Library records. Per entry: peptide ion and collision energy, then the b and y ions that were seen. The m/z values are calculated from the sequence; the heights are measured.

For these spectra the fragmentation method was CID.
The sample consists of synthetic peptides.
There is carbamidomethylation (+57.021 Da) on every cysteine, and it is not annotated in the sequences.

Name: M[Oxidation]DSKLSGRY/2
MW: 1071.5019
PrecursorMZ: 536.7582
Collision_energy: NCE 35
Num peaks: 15
263.07 27 b2
350.10 11 b3
362.21 5 y6++
395.20 20 y3
405.73 84 y7++
446.22 23 b8++
463.24 7 y8++
478.20 7 b4
482.24 93 y4
591.28 11 b5
595.32 100 y5
678.31 2 b6
723.41 23 y6
810.45 30 y7
925.47 5 y8

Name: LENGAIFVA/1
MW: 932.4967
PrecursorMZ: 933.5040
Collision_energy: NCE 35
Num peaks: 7
414.20 1 b4
485.24 6 b5
598.32 23 b6
691.38 5 y7
745.39 19 b7
820.42 2 y8
844.46 100 b8

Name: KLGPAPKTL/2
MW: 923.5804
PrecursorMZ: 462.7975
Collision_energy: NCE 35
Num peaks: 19
233.15 26 y2
234.15 3 b5++
242.19 11 b2
265.17 1 y5++
282.68 2 b6++
299.21 4 b3
313.70 2 y6++
346.73 3 b7++
361.24 2 y3
396.26 1 b4
397.25 57 b8++
467.30 13 b5
529.33 2 y5
564.35 6 b6
626.39 10 y6
683.41 49 y7
692.45 100 b7
793.49 2 b8
796.49 31 y8